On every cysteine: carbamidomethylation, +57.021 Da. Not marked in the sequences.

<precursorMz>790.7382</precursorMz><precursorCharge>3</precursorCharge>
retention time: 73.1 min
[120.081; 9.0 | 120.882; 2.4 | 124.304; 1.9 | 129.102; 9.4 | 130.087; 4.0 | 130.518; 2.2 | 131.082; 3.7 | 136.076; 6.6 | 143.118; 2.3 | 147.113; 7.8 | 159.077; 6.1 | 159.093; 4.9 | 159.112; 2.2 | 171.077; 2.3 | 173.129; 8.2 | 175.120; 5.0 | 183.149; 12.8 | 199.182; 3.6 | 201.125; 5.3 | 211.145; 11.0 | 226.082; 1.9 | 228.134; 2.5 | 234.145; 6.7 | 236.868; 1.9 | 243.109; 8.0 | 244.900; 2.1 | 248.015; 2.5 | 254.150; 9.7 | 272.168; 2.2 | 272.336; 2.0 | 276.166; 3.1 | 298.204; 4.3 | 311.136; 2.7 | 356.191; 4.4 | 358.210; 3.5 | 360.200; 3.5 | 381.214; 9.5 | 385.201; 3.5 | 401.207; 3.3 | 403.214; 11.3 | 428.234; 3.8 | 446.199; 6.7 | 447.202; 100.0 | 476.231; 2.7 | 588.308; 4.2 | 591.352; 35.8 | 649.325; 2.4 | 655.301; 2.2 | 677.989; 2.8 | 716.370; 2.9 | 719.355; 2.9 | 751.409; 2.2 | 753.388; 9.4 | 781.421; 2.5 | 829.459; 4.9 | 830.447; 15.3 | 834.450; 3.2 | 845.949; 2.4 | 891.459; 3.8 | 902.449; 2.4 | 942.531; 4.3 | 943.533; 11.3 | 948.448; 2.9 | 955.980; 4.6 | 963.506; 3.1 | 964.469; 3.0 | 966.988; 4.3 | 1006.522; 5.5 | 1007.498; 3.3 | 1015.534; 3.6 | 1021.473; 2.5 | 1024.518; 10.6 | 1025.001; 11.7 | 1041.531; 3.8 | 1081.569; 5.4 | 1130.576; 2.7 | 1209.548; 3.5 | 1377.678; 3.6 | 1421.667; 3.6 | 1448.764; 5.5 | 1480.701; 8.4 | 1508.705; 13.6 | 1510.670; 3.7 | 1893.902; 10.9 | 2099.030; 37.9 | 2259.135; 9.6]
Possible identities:
  ASISTENFRPN[+0.9840]FDVSIPLFSK 0.80
  ASISTEN[+0.9840]FRPNFDVSIPLFSK 0.10
The site of the modification is ambiguous.
Protein: Exostosin-1 (EXT1, Q16394)
Location: 219-239
Neutral mass: 2369.193 Da
Interpreted peaks, taking the likeliest candidate: 2099.03 (y18) | 591.35 (y5) | 1893.90 (y16-NH3) | 254.15 (b3-H2O) | 381.21 (y3) | 129.10 (y1-H2O) | 120.08 (imm(F)) | 147.11 (y1) | 234.15 (y2) | 159.08 (b2) | 1006.52 (y17²⁺) | 955.98 (y16²⁺) | 130.09 (y1-NH3) | 891.46 (y15²⁺) | 1041.53 (y18-NH3²⁺) | 131.08 (a2) | 834.45 (y14²⁺)

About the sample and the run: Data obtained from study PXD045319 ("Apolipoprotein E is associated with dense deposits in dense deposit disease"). Origin (species): Homo sapiens. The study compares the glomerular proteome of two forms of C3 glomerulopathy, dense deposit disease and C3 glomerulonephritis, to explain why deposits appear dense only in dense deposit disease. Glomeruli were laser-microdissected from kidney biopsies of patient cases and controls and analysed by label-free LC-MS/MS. FFPE kidney sections; glomeruli laser-microdissected, heat-extracted in Tris/zwittergent, reduced (TCEP), alkylated, trypsin/LysC digested; nanoLC C18 80-min gradient, DDA on Orbitrap Exploris 480 or Q Exactive HF. Sample details: material: laser-microdissected glomeruli (FFPE kidney biopsy). The protease used was trypsin.